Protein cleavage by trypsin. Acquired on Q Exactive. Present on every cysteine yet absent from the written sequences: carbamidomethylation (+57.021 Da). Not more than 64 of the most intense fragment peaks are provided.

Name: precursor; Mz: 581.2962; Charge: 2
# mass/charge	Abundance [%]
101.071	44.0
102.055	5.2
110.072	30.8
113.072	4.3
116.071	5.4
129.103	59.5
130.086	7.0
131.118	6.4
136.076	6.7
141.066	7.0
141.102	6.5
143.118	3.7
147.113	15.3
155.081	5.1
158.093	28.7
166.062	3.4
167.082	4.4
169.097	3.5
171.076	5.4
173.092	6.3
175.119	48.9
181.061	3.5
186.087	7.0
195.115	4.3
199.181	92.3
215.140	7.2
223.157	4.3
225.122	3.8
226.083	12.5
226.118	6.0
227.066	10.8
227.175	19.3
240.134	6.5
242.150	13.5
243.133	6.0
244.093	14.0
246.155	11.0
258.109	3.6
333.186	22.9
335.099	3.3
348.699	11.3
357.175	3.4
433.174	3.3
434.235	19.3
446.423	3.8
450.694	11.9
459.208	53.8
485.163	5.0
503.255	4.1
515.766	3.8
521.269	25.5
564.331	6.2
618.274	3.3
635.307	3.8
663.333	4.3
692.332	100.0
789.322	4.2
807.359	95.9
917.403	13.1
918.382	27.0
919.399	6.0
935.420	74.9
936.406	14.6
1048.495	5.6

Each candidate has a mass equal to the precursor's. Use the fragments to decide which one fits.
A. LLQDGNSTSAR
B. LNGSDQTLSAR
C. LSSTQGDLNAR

A, namely LLQDGNSTSAR. Match counts for b and y ions: 11 for A, 4 for B and 3 for C.

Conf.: 99%
Interpreted peaks: 175.119 -> y1; 246.155 -> y2; 333.186 -> y3; 434.235 -> y4; 521.269 -> y5; 635.307 -> y6; 692.332 -> y7; 807.359 -> y8; 935.420 -> y9; 1048.495 -> y10; 227.175 -> b2; 158.093 -> y1-17; 503.255 -> y5-18; 618.274 -> y6-17; 917.403 -> y9-18; 918.382 -> y9-17; 459.208 -> y9-18^2+; 199.181 -> a2; 242.150 -> internal LQ; 244.093 -> internal QD; 357.175 -> internal LQD; 101.071 -> immonium Q